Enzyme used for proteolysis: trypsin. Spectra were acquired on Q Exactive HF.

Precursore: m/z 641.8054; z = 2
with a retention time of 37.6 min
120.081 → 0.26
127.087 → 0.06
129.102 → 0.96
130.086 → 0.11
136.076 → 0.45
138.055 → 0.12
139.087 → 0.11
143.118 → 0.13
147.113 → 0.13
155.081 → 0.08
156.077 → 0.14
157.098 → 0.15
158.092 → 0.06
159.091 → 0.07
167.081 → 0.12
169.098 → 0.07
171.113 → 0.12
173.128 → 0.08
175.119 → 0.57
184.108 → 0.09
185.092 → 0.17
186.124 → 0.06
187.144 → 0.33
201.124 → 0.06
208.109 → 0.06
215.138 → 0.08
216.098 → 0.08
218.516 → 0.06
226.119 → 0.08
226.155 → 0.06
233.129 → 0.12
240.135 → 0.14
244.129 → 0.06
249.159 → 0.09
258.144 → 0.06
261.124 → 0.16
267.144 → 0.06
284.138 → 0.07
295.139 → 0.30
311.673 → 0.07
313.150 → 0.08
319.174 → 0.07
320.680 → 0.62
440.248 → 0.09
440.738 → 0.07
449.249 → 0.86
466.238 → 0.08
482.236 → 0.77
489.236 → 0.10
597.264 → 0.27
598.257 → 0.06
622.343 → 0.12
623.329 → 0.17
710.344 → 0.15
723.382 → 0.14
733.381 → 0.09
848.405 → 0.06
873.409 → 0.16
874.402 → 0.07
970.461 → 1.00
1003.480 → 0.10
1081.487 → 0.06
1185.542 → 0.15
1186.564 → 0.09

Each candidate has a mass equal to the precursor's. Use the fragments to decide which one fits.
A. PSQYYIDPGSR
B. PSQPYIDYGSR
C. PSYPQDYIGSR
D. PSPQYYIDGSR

Answer: B

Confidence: very strong
Peak labels: 175.119 = y(1); 319.174 = y(3); 482.236 = y(4); 597.264 = y(5); 710.344 = y(6); 873.409 = y(7); 970.461 = y(8); 1185.542 = y(10); 185.092 = b(2); 313.150 = b(3); 158.092 = y(1)-NH3; 1081.487 = y(9)-NH3; 167.081 = b(2)-H2O; 295.139 = b(3)-H2O; 157.098 = a(2); 489.236 = internal-PYID; 136.076 = imm(Y)